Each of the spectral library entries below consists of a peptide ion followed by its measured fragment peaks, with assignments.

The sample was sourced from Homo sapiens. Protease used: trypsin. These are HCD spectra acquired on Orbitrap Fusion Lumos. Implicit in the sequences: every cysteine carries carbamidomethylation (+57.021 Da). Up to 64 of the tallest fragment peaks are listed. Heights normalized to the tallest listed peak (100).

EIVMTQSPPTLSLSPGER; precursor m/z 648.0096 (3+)
mz: 173.128, int: 5 [int. LS-CO]
mz: 175.119, int: 8 [y1+]
mz: 178.253, int: 19
mz: 187.144, int: 4
mz: 197.128, int: 6
mz: 201.123, int: 15 [int. LS]
mz: 213.087, int: 7
mz: 215.139, int: 29 [a2+]
mz: 225.123, int: 4 [b2-H2O+]
mz: 229.118, int: 4
mz: 229.621, int: 8 [y4++]
mz: 230.113, int: 5 [int. TQ]
mz: 243.134, int: 22 [b2+]
mz: 273.137, int: 4 [y5++]
mz: 296.124, int: 6
mz: 296.197, int: 6
mz: 314.134, int: 8
mz: 317.146, int: 5 [int. TQS]
mz: 324.192, int: 11 [b3-H2O+]
mz: 342.202, int: 19 [b3+]
mz: 357.177, int: 4
mz: 361.183, int: 5 [y3+]
mz: 437.275, int: 6
mz: 441.209, int: 10 [y4-NH3+]
mz: 455.286, int: 8
mz: 458.235, int: 58 [y4+]
mz: 496.240, int: 4
mz: 514.250, int: 3
mz: 524.778, int: 4
mz: 533.783, int: 6
mz: 538.323, int: 9
mz: 545.267, int: 81 [y5+]
mz: 556.335, int: 5
mz: 577.296, int: 4
mz: 586.300, int: 7
mz: 590.316, int: 6
mz: 629.815, int: 7
mz: 633.832, int: 5
mz: 658.351, int: 41 [y6+]
mz: 666.382, int: 4
mz: 684.392, int: 5
mz: 690.371, int: 7
mz: 727.372, int: 5 [y7-H2O+]
mz: 735.366, int: 4
mz: 744.367, int: 6
mz: 745.382, int: 100 [y7+]
mz: 753.412, int: 7
mz: 771.423, int: 11
mz: 790.437, int: 5
mz: 791.439, int: 5
mz: 792.413, int: 3
mz: 801.409, int: 5
mz: 850.946, int: 4
mz: 858.465, int: 13 [y8+]
mz: 937.503, int: 8
mz: 938.507, int: 16
mz: 959.512, int: 8 [y9+]
mz: 1066.543, int: 13
mz: 1074.540, int: 6
mz: 1084.548, int: 10
mz: 1153.583, int: 5
mz: 1171.591, int: 13
mz: 1258.623, int: 6
mz: 1266.653, int: 11
Probability correct: 0.90